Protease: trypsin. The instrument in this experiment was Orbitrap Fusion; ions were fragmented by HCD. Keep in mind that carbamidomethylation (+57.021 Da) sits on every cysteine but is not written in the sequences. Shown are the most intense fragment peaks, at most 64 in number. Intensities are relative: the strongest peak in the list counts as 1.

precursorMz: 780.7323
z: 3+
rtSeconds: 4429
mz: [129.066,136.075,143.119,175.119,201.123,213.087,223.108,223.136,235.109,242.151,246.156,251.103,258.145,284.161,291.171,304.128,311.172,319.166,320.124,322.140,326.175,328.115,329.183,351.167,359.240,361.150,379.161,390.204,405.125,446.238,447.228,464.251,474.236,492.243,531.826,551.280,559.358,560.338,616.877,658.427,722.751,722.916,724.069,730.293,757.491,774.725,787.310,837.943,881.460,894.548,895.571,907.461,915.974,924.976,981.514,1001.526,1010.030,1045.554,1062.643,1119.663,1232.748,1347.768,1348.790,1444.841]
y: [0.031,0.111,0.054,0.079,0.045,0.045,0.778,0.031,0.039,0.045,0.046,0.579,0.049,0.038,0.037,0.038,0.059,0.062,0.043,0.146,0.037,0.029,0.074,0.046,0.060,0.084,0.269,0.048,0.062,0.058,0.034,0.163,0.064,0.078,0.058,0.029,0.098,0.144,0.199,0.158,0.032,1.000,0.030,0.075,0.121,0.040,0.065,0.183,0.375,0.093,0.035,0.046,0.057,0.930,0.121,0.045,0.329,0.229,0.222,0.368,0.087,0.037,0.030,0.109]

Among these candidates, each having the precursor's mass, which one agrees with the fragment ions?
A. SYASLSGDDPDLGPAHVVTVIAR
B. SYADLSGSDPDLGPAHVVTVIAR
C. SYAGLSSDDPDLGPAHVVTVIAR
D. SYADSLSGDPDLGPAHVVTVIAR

C; SYAGLSSDDPDLGPAHVVTVIAR.

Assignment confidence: confident
Explained peaks: int AG 129.066, immonium Y 136.075, y1 175.119, int LS 201.123, int DP 213.087, a2 223.108, int YA 235.109, int AGL 242.151, y2 246.156, b2 251.103, int GLS 258.145, b3-H2O 304.128, b3 322.140, int DDP 328.115, int AGLS 329.183, a4 351.167, y3 359.240, b4-H2O 361.150, b4 379.161, int SSDD 405.125, a5 464.251, b5-H2O 474.236, b5 492.243, y10^2 531.826, int PDLGPA 551.280, y5 559.358, y11^2 560.338, y12^2 616.877, y6 658.427, y14^2 722.916, y7 757.491, precursor-H2O^3 774.725, y16^2 837.943, y17^2 881.460, y8 894.548, y18-H2O^2 915.974, y18^2 924.976, y19^2 981.514, y20-NH3^2 1001.526, y20^2 1010.030, y21^2 1045.554, y10 1062.643, y11 1119.663, y12 1232.748, y13 1347.768, y14 1444.841